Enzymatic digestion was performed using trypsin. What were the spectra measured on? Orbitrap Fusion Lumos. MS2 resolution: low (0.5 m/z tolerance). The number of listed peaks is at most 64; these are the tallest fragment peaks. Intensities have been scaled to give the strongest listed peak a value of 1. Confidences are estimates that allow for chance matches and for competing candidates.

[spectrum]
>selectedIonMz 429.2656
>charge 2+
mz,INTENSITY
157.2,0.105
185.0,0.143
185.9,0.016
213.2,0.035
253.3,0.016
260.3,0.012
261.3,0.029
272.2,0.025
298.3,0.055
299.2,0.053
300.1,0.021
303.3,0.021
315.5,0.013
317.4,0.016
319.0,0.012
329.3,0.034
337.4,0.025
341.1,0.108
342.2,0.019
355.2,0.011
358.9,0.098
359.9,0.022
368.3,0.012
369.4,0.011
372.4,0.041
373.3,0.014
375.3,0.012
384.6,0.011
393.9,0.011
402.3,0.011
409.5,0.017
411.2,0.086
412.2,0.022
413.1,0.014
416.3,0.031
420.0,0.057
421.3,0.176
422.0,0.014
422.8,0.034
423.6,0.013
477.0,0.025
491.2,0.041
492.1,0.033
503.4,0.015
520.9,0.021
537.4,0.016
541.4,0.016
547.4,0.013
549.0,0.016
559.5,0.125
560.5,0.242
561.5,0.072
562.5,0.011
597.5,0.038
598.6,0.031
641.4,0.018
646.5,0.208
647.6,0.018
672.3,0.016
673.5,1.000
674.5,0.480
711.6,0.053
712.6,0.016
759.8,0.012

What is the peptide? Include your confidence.
AILGWGLK
Conf.: 99%

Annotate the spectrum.
157.2	a2
185.0	b2
298.3	b3
560.5	y5
561.5	y5 13C
673.5	y6
674.5	y6 13C
711.6	b7
712.6	b7 13C

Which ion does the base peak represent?
The signal at m/z 673.5 corresponds to y6, namely the last 6 residues (LGWGLK), charge 1+.